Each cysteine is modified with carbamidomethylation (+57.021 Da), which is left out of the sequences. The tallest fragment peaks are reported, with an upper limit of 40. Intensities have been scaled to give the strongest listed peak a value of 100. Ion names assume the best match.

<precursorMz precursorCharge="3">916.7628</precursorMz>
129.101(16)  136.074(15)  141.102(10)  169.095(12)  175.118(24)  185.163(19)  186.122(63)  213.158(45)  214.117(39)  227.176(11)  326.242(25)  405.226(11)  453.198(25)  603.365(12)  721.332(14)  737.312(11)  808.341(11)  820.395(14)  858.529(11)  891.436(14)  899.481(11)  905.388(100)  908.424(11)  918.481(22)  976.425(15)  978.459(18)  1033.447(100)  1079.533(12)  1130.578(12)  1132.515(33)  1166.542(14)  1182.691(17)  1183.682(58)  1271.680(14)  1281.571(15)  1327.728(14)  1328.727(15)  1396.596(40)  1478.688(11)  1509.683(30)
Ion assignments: 905.388 y8+; 1033.447 y10+; 186.122 a2+; 214.117 b2+; 1132.515 y11+; 453.198 y8++; 175.118 y1+; 976.425 y9+; 169.095 int(AP); 405.226 y3+; 808.341 y7+; 141.102 int(AP-CO)
Candidate: NVGTLDVKDDNVGTGMVGAPACGDVMR (90%)
Mods: only the fixed ones
Formula: C111H186N34O41S3
Calculated mass: 2747.2677 Da
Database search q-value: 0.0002

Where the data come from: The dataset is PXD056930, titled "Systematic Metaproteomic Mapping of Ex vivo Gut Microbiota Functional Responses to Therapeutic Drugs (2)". Conditions of this sample: organism: human gut metagenome; material: feces (ex vivo cultured gut microbiota). Proteolysis was carried out with trypsin. Precursors were fragmented using HCD; instrument: Orbitrap Exploris 480.